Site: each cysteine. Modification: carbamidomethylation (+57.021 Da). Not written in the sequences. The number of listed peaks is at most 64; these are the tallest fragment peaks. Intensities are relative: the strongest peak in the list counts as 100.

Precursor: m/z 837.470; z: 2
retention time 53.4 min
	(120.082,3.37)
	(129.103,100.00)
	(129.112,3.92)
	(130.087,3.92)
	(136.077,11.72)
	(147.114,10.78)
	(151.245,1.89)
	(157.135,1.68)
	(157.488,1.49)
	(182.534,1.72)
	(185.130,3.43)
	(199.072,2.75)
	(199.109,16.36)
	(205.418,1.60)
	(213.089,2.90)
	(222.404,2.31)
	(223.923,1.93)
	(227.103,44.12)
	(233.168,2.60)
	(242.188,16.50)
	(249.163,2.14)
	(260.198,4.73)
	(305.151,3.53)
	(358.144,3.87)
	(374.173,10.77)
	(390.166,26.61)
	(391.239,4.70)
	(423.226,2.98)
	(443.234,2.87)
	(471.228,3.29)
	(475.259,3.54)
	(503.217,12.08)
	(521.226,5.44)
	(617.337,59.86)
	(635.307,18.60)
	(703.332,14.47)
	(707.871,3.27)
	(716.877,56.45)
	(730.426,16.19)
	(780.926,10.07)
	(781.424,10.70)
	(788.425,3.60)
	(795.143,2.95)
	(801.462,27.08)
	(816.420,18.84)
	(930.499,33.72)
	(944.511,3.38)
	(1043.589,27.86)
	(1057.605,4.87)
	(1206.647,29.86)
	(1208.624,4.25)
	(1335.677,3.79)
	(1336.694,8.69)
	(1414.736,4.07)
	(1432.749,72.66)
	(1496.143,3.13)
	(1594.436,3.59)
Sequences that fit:
  LKPEYLQ[+0.9840]ALPEMLK (99%)
Elemental formula: C78H128N16O22S | Share of listed intensity explained: 83% | Bonds covered: 12 of 13 | From protein: Glutathione S-transferase Mu 2 (GSTM2, P28161) | Residues: 123-136 | Protein's organism: Homo sapiens
Fragment annotation: y(1)-18 = 129.10, y(1)-17 = 130.09, immonium Y = 136.08, y(1) = 147.11, internal-AL-28 = 157.14, internal-AL = 185.13, internal-PE-28 = 199.11, internal-PE = 227.10, b(2) = 242.19, y(2) = 260.20, internal-PEM = 358.14, internal-PEY = 390.17, y(3) = 391.24, internal-LPEM = 471.23, y(5) = 617.34, internal-PEYLQ[+0.9840]A = 703.33, b(12)^2 = 707.87, y(12)^2 = 716.88, y(6) = 730.43, y(13)^2 = 780.93, y(13)^2 iso1 = 781.42, y(7) = 801.46, y(8) = 930.50, b(8) = 944.51, y(9) = 1043.59, b(9) = 1057.61, y(10) = 1206.65, y(11) = 1335.68, b(12) = 1414.74, y(12) = 1432.75

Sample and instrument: The biological source of the sample is Homo sapiens. The proteins had been digested by trypsin. Tandem mass spectra were obtained by HCD.